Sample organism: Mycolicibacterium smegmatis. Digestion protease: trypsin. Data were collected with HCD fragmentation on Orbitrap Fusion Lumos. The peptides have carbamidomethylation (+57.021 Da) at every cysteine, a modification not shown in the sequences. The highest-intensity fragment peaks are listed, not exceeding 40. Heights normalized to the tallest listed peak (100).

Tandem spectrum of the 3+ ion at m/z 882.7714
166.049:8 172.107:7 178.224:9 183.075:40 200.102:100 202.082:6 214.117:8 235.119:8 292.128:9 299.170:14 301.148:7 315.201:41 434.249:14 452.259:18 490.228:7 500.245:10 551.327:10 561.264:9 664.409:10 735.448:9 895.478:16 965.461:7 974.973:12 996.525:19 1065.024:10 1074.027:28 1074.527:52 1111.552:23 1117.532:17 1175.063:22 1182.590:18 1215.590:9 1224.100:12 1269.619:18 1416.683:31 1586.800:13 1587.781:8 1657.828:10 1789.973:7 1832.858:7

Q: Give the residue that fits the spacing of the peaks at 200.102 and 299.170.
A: It works out to 99.068, which fits valine (V) (residue mass 99.068).

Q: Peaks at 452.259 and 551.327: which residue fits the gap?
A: The spacing of 99.068 matches valine (V), whose residue mass is 99.068.

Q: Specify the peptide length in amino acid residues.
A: Length: 25 residues.

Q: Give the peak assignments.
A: 315.20: y3 +PAK, 452.26: y4 +H, 551.33: y5 +V, 664.41: y6 +I, 735.45: y7 +A, 895.48: y8 +C, 996.53: y9 +T, 1111.55: y10 +D, 1182.59: y11 +A, 1269.62: y12 +S, 1416.68: y13 +F, 1586.80: y15 +GL, 1657.83: y16 +A, 974.97: y18(2+) +YQ, 1074.03: y20(2+) +PT, 1224.10: y23(2+) +VNS, 200.10: b2 +AQ, 299.17: b3 +V, 500.25: b5 +NS, 1117.53: b11, 434.25: y4-18, 1065.02: y20-18(2+), 1215.59: y23-17(2+), 183.08: b2-17, 172.11: a2, 202.08: int(NS), 214.12: int(VN), 235.12: int(HP), 292.13: int(YQ), 301.15: int(VNS), 490.23: int(PTYQ), 561.26: int(PTYQA), 1074.53: y20(2+) iso1

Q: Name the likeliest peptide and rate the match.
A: AQVNSPTYQAGLFSADTCAIVHPAK (99%)

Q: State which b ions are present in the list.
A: b2, b3, b5 and b11.

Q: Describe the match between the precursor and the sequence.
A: Expected m/z 882.7709; deviation +0.6 ppm.